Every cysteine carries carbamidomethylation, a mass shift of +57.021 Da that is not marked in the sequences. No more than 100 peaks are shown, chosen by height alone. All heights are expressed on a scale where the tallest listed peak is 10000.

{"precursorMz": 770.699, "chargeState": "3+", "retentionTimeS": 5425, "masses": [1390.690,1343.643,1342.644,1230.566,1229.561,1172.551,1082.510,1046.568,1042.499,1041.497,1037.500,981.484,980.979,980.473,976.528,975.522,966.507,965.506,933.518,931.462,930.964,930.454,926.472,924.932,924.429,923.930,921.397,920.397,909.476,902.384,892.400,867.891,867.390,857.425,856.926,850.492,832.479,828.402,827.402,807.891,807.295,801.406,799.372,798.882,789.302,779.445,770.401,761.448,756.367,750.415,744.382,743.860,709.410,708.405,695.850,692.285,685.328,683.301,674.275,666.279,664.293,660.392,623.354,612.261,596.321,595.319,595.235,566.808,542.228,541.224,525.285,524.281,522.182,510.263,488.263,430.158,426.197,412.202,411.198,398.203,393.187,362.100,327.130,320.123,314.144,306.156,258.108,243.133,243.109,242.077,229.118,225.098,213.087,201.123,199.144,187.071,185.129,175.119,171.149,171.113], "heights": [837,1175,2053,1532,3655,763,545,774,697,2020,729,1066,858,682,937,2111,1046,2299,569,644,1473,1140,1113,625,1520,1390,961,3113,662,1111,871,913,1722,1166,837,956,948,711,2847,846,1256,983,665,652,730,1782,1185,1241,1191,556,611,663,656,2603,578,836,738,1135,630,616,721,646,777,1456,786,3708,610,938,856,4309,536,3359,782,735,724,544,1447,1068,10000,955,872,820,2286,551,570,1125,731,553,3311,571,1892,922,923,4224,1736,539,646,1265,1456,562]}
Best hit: N[+0.9840]ISDGFDGIPDNVDAALALPAHS (prob. 99%)
Mods: deamidation on N1 | Calculated mass: 2309.0812 Da | Intensity explained: 50% | Backbone bonds with an ion: 10 of 22 | Source protein: Vitronectin (VTN, P04004) | Residues: 242-264 | Residues whose order the peaks leave open: N1-I2, S3-I9, P10-V13, D14-A15, H22-S23
Identified fragments: 243.109 [y2] | 314.144 [y3] | 411.198 [y4] | 524.281 [y5] | 595.319 [y6] | 708.405 [y7] | 779.445 [y8] | 965.506 [y10] | 1390.690 [y14] | 695.850 [y14++] | 1041.497 [y21++] | 229.118 [b2] | 920.397 [b9] | 225.098 [y2-H2O] | 393.187 [y4-H2O] | 832.479 [y9-H2O] | 1046.568 [y11-H2O] | 789.302 [b8-H2O] | 902.384 [b9-H2O] | 201.123 [a2] | 892.400 [a9] | 258.108 [int. DAA] | 306.156 [int. PAH] | 320.123 [int. DGF] | 327.130 [int. PDN] | 426.197 [int. PDNV] | 541.224 [int. PDNVD] | 612.261 [int. PDNVDA] | 412.202 [y4 isotope] | 525.285 [y5 isotope] | 542.228 [int. PDNVD isotope] | 596.321 [y6 isotope] | 709.410 [y7 isotope] | 921.397 [b9 isotope] | 966.507 [y10 isotope]

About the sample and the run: Material from Homo sapiens was analysed. Experimental condition: material: lung tissue; clinical group: lung adenocarcinoma tumor; method: nanoLC-MS/MS, Q Exactive Plus, data-dependent, label-free. Fragmentation method: HCD.